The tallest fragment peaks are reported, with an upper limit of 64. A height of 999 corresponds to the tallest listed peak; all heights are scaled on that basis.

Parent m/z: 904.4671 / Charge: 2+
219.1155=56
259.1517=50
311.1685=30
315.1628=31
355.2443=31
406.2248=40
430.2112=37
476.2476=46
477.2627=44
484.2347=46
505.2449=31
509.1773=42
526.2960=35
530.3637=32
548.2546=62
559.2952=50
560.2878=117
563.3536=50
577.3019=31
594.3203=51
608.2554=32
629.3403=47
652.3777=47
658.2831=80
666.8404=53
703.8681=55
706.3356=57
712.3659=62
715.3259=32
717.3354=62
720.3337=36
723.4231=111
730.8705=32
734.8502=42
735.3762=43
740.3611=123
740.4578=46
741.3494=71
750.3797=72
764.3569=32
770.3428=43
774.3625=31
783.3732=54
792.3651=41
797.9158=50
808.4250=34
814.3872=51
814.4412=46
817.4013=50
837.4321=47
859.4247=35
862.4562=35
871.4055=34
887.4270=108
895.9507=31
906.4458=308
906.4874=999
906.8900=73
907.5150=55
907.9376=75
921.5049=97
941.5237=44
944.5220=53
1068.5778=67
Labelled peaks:
y(5): 652.3777
y(8) +PTA: 921.5049
y(9) +F: 1068.5778
y(11)++ +TY: 666.8404
b(4): 476.2476
b(5) +T: 577.3019
b(6) +Y: 740.3611
b(7) +F: 887.4270
b(5)-H2O: 559.2952
b(8)-NH3++: 484.2347
a(6): 712.3659
parent-NH3++: 895.9507
Plausible peptides:
- KEFATYFPTATLQYK: 0.55
- KAFETYFPTATLQYK: 0.30
Another sequence also explains some of the peaks.
Precursor neutral mass: 1806.920 Da

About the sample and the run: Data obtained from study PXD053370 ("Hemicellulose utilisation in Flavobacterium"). Species of origin: Flavobacterium sp. F52. Sample conditions: material: whole cells; medium: minimal A medium with glucose. Digest: trypsin. Data acquired on Orbitrap Fusion.